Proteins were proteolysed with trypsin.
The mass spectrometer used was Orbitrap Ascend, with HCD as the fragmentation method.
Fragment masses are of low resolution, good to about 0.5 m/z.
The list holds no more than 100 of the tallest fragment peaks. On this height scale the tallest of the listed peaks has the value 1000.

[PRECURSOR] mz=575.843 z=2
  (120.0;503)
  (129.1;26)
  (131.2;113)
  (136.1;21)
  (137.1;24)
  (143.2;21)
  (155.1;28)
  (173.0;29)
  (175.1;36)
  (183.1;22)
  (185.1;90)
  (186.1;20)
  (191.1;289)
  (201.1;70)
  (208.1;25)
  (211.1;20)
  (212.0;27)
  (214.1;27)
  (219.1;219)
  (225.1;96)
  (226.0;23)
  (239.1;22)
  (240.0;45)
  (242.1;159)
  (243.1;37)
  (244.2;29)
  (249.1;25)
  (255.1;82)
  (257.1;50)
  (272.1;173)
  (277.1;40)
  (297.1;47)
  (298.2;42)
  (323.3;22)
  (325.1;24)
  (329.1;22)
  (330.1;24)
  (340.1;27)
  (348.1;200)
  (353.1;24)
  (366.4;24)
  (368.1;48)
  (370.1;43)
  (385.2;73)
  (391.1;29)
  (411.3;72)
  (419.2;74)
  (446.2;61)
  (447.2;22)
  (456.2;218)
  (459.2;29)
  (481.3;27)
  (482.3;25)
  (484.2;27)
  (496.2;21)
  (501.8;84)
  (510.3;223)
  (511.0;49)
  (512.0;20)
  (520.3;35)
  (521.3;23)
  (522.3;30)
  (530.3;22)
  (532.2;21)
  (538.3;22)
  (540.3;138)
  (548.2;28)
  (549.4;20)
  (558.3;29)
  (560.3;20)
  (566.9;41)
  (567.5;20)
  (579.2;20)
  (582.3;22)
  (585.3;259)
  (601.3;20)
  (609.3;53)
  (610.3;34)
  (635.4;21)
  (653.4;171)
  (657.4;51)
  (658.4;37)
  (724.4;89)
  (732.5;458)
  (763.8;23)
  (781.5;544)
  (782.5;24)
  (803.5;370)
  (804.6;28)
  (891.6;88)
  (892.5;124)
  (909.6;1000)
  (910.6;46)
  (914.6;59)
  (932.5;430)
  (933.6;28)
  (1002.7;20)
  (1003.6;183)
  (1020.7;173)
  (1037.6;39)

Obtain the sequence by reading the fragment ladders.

A precursor at m/z 575.843 with charge 2+ means a neutral mass of 1149.671 Da.

Series: y; read from: C-terminus; start: water plus a proton (19.018):
y(n) 185.1: +166.1 = a gap, not read here
y(n) 298.2: +113.1 = L/I
y(n) 411.3: +113.1 = L/I
y(n) 540.3: +129.0 = E
y(n) 653.4: +113.1 = L/I
y(n) 724.4: +71.0 = A
y(n) 781.5: +57.1 = G
y(n) 909.6: +128.1 = K/Q
y(n) 1037.6: +128.0 = K/Q
From the last y ion up to MH+: 113.1 = L/I

From these steps alone: L(K/Q)(K/Q)GALELL[gap 166.1]. Mass does not tell L from I, so L stands for either.

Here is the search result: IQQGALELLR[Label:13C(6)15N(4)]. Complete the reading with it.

- R[Label:13C(6)15N(4)]: calculated 166.109, observed 166.1
Calculated mass 1149.675 Da; observed 1149.671 Da.

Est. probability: 0.99
Assigned peaks:
| m/z | ion |
|---|---|
| 185.1 | y1 +R[Label:13C(6)15N(4)] |
| 298.2 | y2 +L |
| 411.3 | y3 +L |
| 540.3 | y4 +E |
| 653.4 | y5 +L |
| 724.4 | y6 +A |
| 781.5 | y7 +G |
| 909.6 | y8 +Q |
| 1037.6 | y9 +Q |
| 242.1 | b2 +IQ |
| 635.4 | y5-H2O |
| 891.6 | y8-H2O |
| 892.5 | y8-NH3 |
| 1020.7 | y9-NH3 |
| 510.3 | y9-H2O^2+ |
| 225.1 | b2-NH3 |
| 481.3 | b5-NH3 |
| 214.1 | a2 |
| 782.5 | y7 isotope |
| 910.6 | y8 isotope |